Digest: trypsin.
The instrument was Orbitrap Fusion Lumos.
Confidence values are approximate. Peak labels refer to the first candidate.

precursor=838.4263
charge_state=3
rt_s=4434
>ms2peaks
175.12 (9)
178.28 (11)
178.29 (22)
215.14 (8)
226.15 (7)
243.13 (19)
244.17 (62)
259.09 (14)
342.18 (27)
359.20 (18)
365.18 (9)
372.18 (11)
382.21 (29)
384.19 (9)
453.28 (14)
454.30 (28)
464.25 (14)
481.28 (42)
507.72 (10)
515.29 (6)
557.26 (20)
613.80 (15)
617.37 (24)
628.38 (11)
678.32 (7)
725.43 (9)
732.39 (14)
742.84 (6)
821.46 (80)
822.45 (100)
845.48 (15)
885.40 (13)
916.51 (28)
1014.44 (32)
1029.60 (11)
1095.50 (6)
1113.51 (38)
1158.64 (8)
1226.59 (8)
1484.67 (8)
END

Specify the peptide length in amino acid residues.
The peptide has 24 residues.

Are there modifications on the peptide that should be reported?
None to report.

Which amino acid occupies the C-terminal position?
That is lysine (K).

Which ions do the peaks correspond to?
y2+ at 244.17 | b12+ at 1113.51 | b11+ at 1014.44 | y4+ at 454.30 | y8+ at 916.51 | y5+ at 617.37 | y7+ at 845.48 | y6+ at 732.39 | b10+ at 885.40 | int(LEE) at 372.18 | y9+ at 1029.60 | b5+ at 384.19 | y10+ at 1158.64 | b15+ at 1484.67 | b13+ at 1226.59 | y2-H2O+ at 226.15 | b12-H2O+ at 1095.50

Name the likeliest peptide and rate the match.
TPGGAPSTSEEVLEELALDYPLPK, probability 0.90 / PTGGAPSTSEEVLEELALDYPLPK, probability 0.05

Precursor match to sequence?
A theoretical m/z of 838.4268 puts the error at -0.6 ppm.

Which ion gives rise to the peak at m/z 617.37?
m/z 617.37 is identified as y5+, representing the last 5 residues (YPLPK), charge 1+.